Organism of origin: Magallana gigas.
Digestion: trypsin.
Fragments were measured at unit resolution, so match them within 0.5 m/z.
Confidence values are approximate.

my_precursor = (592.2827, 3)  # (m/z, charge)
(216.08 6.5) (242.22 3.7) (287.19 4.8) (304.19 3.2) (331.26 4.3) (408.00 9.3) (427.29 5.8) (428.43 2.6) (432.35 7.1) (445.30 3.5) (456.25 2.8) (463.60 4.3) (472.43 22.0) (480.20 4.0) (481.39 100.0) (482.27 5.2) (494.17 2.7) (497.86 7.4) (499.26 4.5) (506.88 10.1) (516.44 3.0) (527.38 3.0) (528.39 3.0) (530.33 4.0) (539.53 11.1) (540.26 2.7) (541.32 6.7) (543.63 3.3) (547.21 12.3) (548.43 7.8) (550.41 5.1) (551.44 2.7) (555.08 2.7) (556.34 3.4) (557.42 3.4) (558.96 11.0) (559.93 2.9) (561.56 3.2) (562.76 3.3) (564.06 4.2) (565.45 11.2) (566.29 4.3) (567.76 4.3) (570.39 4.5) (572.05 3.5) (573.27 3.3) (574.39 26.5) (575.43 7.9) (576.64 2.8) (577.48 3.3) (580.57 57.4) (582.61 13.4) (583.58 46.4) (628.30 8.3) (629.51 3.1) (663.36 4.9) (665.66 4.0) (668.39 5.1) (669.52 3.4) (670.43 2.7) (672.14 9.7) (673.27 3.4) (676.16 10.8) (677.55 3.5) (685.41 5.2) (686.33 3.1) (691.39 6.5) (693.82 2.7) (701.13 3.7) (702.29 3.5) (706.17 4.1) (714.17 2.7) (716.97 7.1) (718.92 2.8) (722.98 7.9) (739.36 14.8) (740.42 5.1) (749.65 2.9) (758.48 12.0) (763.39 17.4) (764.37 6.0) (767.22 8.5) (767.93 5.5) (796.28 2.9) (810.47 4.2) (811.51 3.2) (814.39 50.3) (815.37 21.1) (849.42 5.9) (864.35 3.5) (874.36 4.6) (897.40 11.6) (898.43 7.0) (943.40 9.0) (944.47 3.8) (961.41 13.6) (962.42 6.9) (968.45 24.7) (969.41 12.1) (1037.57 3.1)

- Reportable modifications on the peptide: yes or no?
  No, none.

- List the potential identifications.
  1. LKEGAEGEPTSEDTPSK (prob. 0.99)

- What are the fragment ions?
  * 481.39 = y9(2+)
* 814.39 = b8
* 574.39 = y11(2+)
* 472.43 = y9-H2O(2+)
* 815.37 = b8 iso1
* 763.39 = y7
* 961.41 = y9
* 547.21 = y5
* 758.48 = y15-H2O(2+)
* 565.45 = y11-H2O(2+)
* 676.16 = y6
* 506.88 = b10(2+)
* 672.14 = b13(2+)
* 408.00 = b8(2+)
* 943.40 = y9-H2O
* 767.22 = y15(2+)
* 628.30 = b6
* 962.42 = y9 iso1
* 764.37 = y7 iso1
* 685.41 = b7
* 499.26 = b5
* 331.26 = y3
* 944.47 = y9-H2O iso1
* 242.22 = b2
* 864.35 = y8